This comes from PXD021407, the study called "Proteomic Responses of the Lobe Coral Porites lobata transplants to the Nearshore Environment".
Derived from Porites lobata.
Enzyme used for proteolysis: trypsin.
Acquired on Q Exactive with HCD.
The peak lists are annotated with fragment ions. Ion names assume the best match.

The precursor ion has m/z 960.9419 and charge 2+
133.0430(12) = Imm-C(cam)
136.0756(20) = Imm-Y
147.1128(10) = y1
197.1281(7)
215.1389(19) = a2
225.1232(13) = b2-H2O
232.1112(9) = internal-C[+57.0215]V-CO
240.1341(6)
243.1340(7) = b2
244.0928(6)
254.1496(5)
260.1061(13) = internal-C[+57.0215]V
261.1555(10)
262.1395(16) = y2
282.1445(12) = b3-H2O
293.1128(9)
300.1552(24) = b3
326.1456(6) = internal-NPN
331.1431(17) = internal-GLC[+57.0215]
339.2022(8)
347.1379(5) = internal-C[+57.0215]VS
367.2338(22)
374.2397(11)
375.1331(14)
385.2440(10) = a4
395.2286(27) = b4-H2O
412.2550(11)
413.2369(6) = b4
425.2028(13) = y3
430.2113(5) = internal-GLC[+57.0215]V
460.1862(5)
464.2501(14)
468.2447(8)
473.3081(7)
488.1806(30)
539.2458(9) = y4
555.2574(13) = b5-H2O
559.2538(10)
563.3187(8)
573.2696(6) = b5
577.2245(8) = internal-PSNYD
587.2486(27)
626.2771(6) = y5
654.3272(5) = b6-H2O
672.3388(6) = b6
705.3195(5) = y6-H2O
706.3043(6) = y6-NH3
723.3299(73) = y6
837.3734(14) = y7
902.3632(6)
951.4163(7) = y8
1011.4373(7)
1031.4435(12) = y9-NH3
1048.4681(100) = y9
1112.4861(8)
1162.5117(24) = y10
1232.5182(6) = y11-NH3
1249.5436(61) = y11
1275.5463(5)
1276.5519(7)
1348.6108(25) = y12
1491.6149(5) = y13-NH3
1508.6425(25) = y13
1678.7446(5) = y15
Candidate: EIGLC[+57.0215]VSNPNNPSNYDK
Confidence: 0.99
Molecular formula: C80H125N23O30S
Mass error: +0.5 ppm
Intensity explained: 73%
Backbone bonds with an ion: 15 of 16
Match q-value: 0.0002
Protein's organism: Porites lobata
Observed mass: 1919.869 Da